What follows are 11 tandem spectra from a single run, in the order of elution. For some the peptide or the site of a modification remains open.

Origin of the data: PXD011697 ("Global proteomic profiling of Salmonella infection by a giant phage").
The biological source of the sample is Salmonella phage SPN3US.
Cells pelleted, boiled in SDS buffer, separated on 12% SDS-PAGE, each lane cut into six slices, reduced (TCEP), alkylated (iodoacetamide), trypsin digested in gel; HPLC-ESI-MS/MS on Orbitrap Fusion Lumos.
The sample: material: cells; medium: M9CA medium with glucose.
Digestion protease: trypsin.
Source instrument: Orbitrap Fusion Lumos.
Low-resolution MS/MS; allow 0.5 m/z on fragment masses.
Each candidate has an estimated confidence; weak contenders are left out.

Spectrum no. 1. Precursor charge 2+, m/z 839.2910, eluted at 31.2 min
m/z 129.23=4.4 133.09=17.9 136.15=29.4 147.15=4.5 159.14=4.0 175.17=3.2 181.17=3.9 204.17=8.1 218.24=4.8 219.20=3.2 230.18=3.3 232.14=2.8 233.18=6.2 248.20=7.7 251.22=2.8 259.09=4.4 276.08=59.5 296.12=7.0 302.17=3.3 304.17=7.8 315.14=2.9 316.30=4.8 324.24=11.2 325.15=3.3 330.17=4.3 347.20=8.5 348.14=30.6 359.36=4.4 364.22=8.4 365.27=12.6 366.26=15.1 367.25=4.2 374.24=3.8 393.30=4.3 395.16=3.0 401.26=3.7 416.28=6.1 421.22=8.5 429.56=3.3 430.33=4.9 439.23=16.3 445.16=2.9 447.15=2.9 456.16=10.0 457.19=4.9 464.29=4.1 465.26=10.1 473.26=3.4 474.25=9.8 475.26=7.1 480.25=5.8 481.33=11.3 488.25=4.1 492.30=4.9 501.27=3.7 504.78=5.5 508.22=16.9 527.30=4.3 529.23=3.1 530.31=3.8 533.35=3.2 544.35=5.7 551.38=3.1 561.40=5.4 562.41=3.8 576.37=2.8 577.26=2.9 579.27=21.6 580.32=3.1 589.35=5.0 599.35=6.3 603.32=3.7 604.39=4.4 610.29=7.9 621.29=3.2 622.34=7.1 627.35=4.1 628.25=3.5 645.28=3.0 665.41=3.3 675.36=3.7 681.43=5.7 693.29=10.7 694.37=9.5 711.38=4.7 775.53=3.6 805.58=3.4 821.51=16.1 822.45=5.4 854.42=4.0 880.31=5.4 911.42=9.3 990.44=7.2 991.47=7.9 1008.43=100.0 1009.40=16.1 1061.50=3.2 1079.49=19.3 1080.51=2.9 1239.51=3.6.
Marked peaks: y1-H2O 129.23 | Y immonium 136.15 | y1 147.15 | y2 204.17 | a2 248.20 | b2 276.08 | y3-NH3 347.20 | y3 364.22 | b3-H2O 421.22 | b3 439.23 | y8 2+ 456.16 | y4 465.26 | y5 579.27 | y5 13C 580.32 | b4 599.35 | y6 694.37 | y7 854.42 | y8 911.42 | y9-H2O 990.44 | y9-NH3 991.47 | y9 1008.43 | y9 13C 1009.40 | y10-H2O 1061.50 | y10 1079.49 | y10 13C 1080.51 | y11 1239.51
Sequence: DC[Carbamidomethyl]YC[Carbamidomethyl]APGC[Carbamidomethyl]DNTC[Carbamidomethyl]GK (0.99)
Molecular formula: C63H96N20O26S4 | Error: -0.8 ppm | Cleavages seen: 12 of 13 | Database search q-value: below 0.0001

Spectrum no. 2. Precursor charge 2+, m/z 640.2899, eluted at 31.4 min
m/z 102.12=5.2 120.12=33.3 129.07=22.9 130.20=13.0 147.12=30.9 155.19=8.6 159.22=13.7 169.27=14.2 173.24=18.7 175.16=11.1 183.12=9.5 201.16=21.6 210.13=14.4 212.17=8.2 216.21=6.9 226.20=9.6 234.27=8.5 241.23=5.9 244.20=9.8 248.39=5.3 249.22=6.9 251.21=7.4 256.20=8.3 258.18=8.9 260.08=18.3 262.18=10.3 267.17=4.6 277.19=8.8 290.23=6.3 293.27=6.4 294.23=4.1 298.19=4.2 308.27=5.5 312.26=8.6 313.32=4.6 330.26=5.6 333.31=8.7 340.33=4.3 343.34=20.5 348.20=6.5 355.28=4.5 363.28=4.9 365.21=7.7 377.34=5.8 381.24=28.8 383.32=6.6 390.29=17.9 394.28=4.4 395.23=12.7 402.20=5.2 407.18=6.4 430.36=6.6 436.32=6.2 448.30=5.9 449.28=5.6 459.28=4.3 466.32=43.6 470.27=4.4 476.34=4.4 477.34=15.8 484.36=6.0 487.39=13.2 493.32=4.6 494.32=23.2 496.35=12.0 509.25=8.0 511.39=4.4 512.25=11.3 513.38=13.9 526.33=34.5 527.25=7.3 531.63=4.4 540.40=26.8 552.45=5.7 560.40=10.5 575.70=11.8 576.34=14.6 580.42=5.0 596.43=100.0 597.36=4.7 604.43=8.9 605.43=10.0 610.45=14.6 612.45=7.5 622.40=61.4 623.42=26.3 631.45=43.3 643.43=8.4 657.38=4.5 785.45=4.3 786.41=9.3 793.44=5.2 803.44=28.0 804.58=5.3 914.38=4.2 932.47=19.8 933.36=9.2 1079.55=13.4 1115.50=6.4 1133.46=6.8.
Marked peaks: a1 102.12 | F immonium 120.12 | y1-H2O 129.07 | y1 147.12 | a2 173.24 | b2-H2O 183.12 | b2 201.16 | y2-H2O 244.20 | y2 262.18 | b3-H2O 330.26 | b3 348.20 | y3 390.29 | y6 2+ 402.20 | b4-H2O 459.28 | y4-NH3 470.27 | b4 477.34 | y4 487.39 | y8 2+ 540.40 | prec-H2O 2+ 631.45 | y5 643.43 | y6-H2O 785.45 | y6-NH3 786.41 | b6 793.44 | y6 803.44 | y6 13C 804.58 | y7-H2O 914.38 | y7 932.47 | y7 13C 933.36 | y8 1079.55 | b9-H2O 1115.50
Sequence: EAFEC[Carbamidomethyl]RPQDK (0.99)
Molecular formula: C53H82N16O19S | Error: -0.8 ppm | Cleavages seen: 8 of 9 | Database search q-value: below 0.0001

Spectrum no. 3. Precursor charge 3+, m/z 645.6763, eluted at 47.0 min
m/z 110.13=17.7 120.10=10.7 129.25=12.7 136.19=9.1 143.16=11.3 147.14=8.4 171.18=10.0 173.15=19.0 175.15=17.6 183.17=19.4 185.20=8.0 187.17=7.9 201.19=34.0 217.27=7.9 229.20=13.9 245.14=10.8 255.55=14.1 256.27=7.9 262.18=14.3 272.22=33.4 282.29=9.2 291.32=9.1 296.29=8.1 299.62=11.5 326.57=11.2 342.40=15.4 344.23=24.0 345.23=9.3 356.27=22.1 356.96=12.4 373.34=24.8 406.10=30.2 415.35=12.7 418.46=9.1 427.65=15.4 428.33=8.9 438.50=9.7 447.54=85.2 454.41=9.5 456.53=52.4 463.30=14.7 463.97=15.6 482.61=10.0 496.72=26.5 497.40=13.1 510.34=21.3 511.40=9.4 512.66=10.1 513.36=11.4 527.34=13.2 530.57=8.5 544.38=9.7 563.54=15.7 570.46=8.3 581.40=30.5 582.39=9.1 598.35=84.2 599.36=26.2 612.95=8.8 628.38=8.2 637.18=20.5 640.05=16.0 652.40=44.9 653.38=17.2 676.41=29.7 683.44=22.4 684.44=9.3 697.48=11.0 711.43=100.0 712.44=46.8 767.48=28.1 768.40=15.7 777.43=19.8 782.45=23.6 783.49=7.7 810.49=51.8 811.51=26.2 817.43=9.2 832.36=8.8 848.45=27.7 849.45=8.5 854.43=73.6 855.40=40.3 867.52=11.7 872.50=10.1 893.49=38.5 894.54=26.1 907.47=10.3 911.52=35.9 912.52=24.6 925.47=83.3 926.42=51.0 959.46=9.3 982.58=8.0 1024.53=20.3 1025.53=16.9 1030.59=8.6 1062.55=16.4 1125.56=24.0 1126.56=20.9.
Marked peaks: H immonium 110.13 | b2 2+ 143.16 | y1 175.15 | y3 2+ 187.17 | y2 272.22 | y3-NH3 or b7 2+ 356.27 | y3 373.34 | b8 2+ 406.10 | b9-H2O 2+ 447.54 | b9 2+ 456.53 | y9 2+ 463.30 | y4 510.34 | y4 13C 511.40 | b5 527.34 | y11 2+ 563.54 | y5 581.40 | y5 13C 582.39 | b6 598.35 | b6 13C 599.36 | y12 2+ 612.95 | prec-H2O 3+ 640.05 | y6 652.40 | y6 13C 653.38 | a7 683.44 | b7 711.43 | b7 13C 712.44 | y7 767.48 | y7 13C 768.40 | b8 810.49 | b8 13C 811.51 | y8 854.43 | y8 13C 855.40 | b9-H2O 893.49 | b9-H2O 13C 894.54 | b9 911.52 | b9 13C 912.52 | y9 925.47 | y9 13C 926.42 | y10 1024.53 | y10 13C 1025.53 | y11 1125.56 | y11 13C 1126.56
Sequence: RQQGGAIVTVASDAAHTPR (0.99)
Molecular formula: C80H135N29O27 | Error: -0.6 ppm | Cleavages seen: 15 of 18 | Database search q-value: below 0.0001

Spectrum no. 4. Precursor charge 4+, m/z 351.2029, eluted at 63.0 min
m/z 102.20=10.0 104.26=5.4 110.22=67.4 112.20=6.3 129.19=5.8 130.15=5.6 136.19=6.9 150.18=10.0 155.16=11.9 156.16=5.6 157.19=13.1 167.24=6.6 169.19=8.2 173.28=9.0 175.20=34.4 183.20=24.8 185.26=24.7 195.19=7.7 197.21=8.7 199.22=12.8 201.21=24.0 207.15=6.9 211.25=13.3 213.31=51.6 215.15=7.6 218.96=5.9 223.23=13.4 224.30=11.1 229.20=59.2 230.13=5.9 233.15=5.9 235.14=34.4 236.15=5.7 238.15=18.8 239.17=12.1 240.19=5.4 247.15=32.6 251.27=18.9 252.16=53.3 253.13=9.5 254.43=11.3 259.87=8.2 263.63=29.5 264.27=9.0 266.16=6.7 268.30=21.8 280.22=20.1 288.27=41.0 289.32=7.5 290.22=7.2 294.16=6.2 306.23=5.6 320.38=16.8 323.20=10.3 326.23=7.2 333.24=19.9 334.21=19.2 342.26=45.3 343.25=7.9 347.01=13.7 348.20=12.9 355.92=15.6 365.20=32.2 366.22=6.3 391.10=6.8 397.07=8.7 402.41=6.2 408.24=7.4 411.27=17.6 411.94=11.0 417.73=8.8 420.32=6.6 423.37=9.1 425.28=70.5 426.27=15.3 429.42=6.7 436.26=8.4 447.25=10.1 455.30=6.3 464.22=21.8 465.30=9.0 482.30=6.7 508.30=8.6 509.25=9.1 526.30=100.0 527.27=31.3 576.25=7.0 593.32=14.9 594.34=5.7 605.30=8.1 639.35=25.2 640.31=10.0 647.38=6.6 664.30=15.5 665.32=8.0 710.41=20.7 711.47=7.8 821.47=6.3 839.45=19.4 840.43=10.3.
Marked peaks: H immonium 110.22 | y1 175.20 | y3 2+ 213.31 | y4 2+ 263.63 | y2 288.27 | y5 2+ 320.38 | a3 323.20 | y6 2+ 355.92 | y3-NH3 408.24 | y7 2+ 420.32 | y3 425.28 | y3 13C 426.27 | a4 436.26 | b4-NH3 447.25 | b4 464.22 | b4 13C 465.30 | y4-H2O 508.30 | y4-NH3 509.25 | y4 526.30 | y4 13C 527.27 | y5 639.35 | y5 13C 640.31 | y6 710.41 | y6 13C 711.47 | y7-H2O 821.47 | y7 839.45 | y7 13C 840.43
Sequence: VNHLVEALTHLR (0.99)
Molecular formula: C62H104N20O17 | Error: -4.5 ppm | Cleavages seen: 8 of 11 | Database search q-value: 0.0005

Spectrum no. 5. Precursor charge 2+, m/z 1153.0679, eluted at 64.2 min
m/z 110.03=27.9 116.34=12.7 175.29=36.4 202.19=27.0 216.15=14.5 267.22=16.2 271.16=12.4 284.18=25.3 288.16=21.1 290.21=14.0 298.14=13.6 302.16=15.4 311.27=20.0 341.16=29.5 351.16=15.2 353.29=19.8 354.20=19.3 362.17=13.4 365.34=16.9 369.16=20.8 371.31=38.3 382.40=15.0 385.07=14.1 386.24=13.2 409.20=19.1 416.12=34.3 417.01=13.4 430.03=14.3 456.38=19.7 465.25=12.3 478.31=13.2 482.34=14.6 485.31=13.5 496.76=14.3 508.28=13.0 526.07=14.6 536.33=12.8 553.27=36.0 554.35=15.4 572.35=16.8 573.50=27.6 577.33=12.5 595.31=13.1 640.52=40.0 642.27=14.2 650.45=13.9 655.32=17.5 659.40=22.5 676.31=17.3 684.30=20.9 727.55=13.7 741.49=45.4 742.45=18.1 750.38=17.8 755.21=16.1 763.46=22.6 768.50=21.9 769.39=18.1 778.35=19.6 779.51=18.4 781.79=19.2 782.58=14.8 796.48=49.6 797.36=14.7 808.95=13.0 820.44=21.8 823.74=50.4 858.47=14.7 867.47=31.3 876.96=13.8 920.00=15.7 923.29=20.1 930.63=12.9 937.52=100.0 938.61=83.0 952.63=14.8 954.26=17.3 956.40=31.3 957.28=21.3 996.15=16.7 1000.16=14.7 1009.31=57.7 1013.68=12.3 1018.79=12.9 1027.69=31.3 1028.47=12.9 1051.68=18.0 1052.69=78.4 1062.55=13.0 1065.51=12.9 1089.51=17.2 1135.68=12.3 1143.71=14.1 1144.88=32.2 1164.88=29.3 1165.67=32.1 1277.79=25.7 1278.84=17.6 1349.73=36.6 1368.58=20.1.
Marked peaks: H immonium 110.03 | y1 175.29 | b2 202.19 | b3-H2O 271.16 | y2 288.16 | b4-NH3 369.16 | y3 416.12 | y3 13C 417.01 | y4-NH3 536.33 | y4 553.27 | b5 572.35 | y5 640.52 | b6-NH3 642.27 | b6 659.40 | y6 741.49 | y6 13C 742.45 | y13 2+ 755.21 | a7 768.50 | b7-H2O 778.35 | b7 796.48 | b7 13C 797.36 | y14 2+ 823.74 | y8 937.52 | b8 956.40 | b8 13C 957.28 | b9 1027.69 | y9 1051.68 | prec-H2O 2+ 1143.71 | y10 1164.88 | y11 1277.79 | y11 13C 1278.84 | b12-H2O 1349.73
Sequence: SNSPWSHC[Carbamidomethyl]ALLNPVTSHQLR picked at isotope +1 (0.90)
Molecular formula: C99H154N32O30S | Cleavages seen: 15 of 19

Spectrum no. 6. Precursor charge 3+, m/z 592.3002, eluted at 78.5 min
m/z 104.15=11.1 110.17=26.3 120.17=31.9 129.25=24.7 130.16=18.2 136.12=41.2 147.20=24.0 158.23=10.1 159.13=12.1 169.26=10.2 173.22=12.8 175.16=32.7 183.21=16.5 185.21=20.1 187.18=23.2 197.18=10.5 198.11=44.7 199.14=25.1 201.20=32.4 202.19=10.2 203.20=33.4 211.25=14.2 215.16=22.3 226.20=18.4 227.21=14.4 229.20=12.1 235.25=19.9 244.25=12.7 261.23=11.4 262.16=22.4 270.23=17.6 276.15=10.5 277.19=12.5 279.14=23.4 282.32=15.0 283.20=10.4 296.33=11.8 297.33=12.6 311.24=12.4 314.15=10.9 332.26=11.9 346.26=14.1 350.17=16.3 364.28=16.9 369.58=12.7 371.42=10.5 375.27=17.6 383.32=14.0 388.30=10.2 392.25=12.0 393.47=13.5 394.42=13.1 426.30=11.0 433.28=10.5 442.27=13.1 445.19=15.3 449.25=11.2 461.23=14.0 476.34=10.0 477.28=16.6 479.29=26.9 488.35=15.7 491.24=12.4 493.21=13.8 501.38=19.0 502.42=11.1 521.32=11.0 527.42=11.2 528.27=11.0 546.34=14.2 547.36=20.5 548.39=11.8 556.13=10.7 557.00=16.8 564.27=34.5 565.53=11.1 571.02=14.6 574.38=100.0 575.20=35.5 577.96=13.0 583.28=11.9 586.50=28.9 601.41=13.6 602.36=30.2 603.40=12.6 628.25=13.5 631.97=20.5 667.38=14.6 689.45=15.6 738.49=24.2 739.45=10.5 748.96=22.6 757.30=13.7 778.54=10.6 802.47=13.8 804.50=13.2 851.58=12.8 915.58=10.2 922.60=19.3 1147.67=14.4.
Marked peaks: H immonium 110.17 | Y immonium 136.12 | y1 147.20 | y2 262.16 | b2 279.14 | y3 375.27 | y7 2+ 426.30 | b3 442.27 | y4 488.35 | y10 2+ 574.38 | prec-H2O 3+ 586.50 | y5 601.41 | b5 628.25 | y11 2+ 631.97 | y12 2+ 667.38 | y6 738.49 | y6 13C 739.45 | y7 851.58 | y8 922.60 | y10 1147.67
Sequence: MM[Oxidation]YADPQALHLLLDK (0.65); alternatively M[Oxidation]MYADPQALHLLLDK (0.30)

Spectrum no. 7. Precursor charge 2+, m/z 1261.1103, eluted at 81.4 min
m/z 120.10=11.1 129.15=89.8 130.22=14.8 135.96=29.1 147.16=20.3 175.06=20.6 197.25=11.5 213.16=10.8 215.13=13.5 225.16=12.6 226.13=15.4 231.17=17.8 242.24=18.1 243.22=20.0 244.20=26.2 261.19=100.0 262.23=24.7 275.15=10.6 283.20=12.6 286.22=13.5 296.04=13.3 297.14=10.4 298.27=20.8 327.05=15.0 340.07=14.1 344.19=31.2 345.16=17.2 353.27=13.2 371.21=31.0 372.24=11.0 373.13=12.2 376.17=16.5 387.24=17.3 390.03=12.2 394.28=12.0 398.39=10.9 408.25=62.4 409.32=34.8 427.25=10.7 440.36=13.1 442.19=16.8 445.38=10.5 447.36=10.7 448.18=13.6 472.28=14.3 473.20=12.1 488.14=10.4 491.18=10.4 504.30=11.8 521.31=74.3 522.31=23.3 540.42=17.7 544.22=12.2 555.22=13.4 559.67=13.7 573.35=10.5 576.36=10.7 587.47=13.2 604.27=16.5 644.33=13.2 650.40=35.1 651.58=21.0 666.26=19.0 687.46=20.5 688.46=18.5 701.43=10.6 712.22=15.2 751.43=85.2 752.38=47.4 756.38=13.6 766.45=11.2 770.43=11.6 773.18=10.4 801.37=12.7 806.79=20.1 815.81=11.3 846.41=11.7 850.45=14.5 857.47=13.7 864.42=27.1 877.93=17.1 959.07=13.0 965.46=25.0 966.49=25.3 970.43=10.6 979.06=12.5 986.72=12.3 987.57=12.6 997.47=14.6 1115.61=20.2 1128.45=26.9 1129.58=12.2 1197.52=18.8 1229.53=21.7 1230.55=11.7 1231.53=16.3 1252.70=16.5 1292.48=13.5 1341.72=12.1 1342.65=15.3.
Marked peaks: F immonium 120.10 | y1-H2O 129.15 | Y immonium 135.96 | y1 147.16 | b2-NH3 225.16 | b2 242.24 | y2-H2O 243.22 | y2-NH3 244.20 | y2 261.19 | b3-H2O 353.27 | b3 371.21 | b3 13C 372.24 | y3 408.25 | b4 472.28 | y4-NH3 504.30 | y4 521.31 | y4 13C 522.31 | b5 573.35 | y5 650.40 | b6 687.46 | y6 751.43 | y6 13C 752.38 | b7 801.37 | y7 864.42 | y8 965.46 | b10 1115.61
Sequence: LKETTNNGQEDYYTITELFNK (0.99)
Molecular formula: C111H169N27O40 | Error: +1.6 ppm | Cleavages seen: 15 of 20 | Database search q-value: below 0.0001 | Protein: Uncharacterized protein (SPN3US_0022, G5DEB5) | Organism: Salmonella phage

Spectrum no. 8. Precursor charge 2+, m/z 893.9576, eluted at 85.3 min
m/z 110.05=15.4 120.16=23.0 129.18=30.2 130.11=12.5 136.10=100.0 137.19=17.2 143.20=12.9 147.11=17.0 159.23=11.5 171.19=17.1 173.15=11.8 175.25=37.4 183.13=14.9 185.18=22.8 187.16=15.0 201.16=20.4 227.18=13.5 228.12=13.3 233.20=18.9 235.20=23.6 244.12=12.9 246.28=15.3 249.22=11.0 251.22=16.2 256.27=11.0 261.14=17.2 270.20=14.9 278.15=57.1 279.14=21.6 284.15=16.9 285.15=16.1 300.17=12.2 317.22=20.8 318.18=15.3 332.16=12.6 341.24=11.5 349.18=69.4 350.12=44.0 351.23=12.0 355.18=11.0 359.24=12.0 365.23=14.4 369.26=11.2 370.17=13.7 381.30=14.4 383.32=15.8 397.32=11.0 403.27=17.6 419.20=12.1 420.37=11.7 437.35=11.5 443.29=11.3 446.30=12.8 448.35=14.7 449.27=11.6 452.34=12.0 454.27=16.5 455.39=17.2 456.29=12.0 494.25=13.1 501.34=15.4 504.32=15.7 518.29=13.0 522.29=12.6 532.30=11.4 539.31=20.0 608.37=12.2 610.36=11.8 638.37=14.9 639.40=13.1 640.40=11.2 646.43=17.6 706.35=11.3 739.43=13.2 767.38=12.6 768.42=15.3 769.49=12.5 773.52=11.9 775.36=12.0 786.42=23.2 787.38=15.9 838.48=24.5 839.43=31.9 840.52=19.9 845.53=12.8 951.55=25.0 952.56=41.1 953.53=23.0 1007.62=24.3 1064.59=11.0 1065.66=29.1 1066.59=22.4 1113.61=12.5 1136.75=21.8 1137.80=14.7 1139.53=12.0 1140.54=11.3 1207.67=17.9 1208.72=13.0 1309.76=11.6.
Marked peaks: H immonium 110.05 | Y immonium 136.10 | y1 175.25 | y2 246.28 | y3-NH3 300.17 | y3 or b4 317.22 | y4 454.27 | y6 638.37 | y7 767.38 | y8 838.48 | y9 951.55 | y10 1064.59
Sequence: GGSDYTAALLAEALHAAR (0.90)
Molecular formula: C77H123N23O26 | Error: -0.2 ppm | Cleavages seen: 8 of 17 | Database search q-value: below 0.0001

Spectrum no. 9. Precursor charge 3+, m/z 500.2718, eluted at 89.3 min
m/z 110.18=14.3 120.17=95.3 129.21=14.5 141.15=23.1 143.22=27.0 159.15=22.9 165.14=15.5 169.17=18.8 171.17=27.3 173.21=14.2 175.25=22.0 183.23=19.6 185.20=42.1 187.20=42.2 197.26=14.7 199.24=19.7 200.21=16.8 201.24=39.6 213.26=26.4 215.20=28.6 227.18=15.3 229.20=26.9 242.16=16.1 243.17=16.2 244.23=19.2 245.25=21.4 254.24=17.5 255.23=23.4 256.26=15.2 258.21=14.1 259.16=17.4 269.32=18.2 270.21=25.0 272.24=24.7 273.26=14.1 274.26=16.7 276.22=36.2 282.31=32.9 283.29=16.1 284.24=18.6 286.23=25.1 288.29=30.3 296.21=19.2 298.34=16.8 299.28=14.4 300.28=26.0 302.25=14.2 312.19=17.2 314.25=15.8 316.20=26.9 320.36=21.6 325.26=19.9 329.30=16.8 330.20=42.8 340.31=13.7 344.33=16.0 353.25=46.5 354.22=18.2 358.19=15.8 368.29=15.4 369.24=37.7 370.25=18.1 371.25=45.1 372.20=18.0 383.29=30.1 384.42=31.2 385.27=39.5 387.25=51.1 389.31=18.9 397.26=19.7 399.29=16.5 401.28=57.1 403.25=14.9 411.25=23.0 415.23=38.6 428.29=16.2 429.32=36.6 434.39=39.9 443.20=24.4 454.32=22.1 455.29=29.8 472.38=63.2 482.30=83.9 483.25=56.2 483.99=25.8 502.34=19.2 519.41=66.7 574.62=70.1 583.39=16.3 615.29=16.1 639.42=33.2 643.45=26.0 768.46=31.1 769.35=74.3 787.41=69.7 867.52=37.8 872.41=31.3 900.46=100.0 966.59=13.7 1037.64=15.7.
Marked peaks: H immonium 110.18 | F immonium 120.17 | a2 159.15 | b2-H2O 169.17 | y1 175.25 | b2 187.20 | y2-NH3 259.16 | y2 276.22 | b3-H2O 316.20 | y3 389.31 | y7 2+ 434.39 | y8 2+ 483.99 | y4 502.34 | y9 2+ 519.41 | y10 2+ 583.39 | y5 639.42 | y6 768.46 | y7 867.52 | y8 966.59 | y9 1037.64
Sequence: ADFQAVVEHLLTR (0.99)
Molecular formula: C67H107N19O20 | Error: -0.3 ppm | Cleavages seen: 11 of 12 | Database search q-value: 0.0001

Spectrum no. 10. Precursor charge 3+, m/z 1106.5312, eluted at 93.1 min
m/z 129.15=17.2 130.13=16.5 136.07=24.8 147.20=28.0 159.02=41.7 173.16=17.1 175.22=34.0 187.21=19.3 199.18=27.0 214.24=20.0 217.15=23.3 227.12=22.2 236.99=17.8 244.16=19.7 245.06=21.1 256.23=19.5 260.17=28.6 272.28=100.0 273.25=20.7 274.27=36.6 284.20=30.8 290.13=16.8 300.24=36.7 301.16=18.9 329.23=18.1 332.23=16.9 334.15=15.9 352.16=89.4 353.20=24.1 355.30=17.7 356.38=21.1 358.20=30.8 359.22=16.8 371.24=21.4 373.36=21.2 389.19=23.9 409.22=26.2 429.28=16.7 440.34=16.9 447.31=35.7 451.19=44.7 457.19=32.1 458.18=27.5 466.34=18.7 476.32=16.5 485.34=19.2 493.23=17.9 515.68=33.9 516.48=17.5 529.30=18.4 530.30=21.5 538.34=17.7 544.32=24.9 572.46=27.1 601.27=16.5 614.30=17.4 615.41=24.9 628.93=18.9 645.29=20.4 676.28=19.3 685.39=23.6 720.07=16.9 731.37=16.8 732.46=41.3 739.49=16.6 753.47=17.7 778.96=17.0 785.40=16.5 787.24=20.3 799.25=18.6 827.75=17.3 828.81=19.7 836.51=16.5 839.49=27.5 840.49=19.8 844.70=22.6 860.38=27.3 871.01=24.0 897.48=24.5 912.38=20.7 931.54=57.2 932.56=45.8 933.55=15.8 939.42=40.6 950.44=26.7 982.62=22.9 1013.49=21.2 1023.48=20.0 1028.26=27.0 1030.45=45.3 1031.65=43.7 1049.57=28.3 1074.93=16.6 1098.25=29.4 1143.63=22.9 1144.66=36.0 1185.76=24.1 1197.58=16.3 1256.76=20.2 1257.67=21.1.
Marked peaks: Y immonium 136.07 | W immonium 159.02 | b2 173.16 | y1 175.22 | b3 260.17 | y2 272.28 | b4-H2O 371.24 | b4 389.19 | y3 409.22 | y8 2+ 466.34 | y4 538.34 | b6 601.27 | y6 732.46 | y7 860.38 | y8 931.54 | b8 950.44 | y18 2+ 1028.26 | y9 1030.45 | b9 or y27 3+ 1049.57 | y10 1143.63 | b20 2+ 1144.66 | y11 1256.76
Sequence: DGSEDPWYVVDKDVENNVLIVAQGHEHPR (0.99)
Molecular formula: C145H217N41O49 | Error: -0.9 ppm | Cleavages seen: 16 of 28 | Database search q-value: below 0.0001

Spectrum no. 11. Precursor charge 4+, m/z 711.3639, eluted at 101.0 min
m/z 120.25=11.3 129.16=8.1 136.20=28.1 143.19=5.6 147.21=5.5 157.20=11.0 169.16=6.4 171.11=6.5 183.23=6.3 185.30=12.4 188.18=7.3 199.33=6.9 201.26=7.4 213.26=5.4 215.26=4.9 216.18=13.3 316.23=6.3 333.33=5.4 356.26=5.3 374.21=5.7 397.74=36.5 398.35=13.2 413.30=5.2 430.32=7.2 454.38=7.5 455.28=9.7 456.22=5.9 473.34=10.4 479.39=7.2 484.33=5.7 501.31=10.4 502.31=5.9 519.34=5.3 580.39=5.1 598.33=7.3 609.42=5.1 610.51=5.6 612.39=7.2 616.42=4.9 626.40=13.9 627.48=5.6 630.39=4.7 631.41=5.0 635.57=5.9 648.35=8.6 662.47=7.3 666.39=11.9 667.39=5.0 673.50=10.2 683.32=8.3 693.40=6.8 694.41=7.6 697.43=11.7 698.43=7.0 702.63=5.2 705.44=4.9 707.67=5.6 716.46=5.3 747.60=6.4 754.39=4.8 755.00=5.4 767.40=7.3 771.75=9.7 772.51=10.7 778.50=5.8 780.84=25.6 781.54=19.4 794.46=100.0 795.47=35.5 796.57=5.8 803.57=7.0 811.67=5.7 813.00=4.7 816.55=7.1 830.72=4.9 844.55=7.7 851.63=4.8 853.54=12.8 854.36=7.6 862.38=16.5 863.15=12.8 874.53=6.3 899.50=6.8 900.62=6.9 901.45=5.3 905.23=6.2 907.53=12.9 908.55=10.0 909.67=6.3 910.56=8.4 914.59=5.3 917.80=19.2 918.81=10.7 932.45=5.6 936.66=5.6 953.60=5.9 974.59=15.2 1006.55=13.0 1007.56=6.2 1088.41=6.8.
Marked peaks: F immonium 120.25 | y1-H2O 129.16 | Y immonium 136.20 | y1 147.21 | a2 188.18 | b2 216.18 | b4-H2O 356.26 | b4 374.21 | y7 2+ 397.74 | b5-H2O 455.28 | b5 473.34 | y4 479.39 | b7-NH3 612.39 | y5 626.40 | y5 13C 627.48 | y6 697.43 | y6 13C 698.43 | b14 2+ 716.46 | b15 2+ 780.84 | y7 794.46 | y7 13C 795.47 | b16-H2O 2+ 853.54 | b16 2+ 862.38 | b9 899.50 | y8 907.53 | y9 1006.55 | y9 13C 1007.56
Sequence: NTTGVGVNRPGC[Carbamidomethyl]FAEYLVIPAFNAFK (0.99)
Molecular formula: C130H196N34O36S | Error: -0.3 ppm | Cleavages seen: 14 of 25 | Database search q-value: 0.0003